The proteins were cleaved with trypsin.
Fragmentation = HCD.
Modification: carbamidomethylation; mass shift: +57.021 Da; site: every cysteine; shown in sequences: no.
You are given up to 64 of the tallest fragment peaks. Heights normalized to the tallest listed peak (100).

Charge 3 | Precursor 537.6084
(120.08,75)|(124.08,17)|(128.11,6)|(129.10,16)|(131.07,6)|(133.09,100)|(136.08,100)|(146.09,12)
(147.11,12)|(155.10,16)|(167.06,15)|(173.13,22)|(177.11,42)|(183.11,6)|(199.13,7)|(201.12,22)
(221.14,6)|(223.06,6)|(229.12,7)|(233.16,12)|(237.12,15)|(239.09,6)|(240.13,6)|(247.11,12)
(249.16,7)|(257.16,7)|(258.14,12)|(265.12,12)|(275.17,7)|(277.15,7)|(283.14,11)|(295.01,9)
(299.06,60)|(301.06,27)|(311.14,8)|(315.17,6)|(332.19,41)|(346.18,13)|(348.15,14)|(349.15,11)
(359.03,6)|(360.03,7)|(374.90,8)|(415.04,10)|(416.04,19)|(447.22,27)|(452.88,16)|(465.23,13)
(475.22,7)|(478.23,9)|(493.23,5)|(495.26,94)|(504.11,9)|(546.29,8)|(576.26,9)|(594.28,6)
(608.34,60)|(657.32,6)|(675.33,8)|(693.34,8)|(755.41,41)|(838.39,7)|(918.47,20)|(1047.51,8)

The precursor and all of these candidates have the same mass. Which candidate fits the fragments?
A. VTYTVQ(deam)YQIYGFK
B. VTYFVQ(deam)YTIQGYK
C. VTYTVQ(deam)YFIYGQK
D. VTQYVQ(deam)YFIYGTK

The answer is VTYTVQ(deam)YFIYGQK, option C. Matched fragment ions of the b and y series: 7 for A, 4 for B, 11 for C and 2 for D.

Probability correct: 99%
Fragment matches: 120.08 is Imm-F | 129.10 is y1-H2O | 136.08 is Imm-Y | 147.11 is y1 | 173.13 is a2 | 183.11 is b2-H2O | 201.12 is b2 | 229.12 is int. VQ(deam) | 237.12 is int. TY-CO | 247.11 is int. TY-H2O | 249.16 is int. IY-CO | 257.16 is y2-H2O | 258.14 is y2-NH3 | 265.12 is int. TY | 275.17 is y2 | 277.15 is int. IY | 283.14 is int. YF-CO | 311.14 is int. YF | 315.17 is y3-NH3 | 332.19 is y3 | 346.18 is b3-H2O | 349.15 is int. YGQ | 447.22 is b4-H2O | 465.23 is b4 | 478.23 is y4-NH3 | 493.23 is int. YTVQ(deam) | 495.26 is y4 | 546.29 is b5-H2O | 608.34 is y5 | 675.33 is b6-H2O | 693.34 is b6 | 755.41 is y6 | 838.39 is b7-H2O | 918.47 is y7 | 1047.51 is y8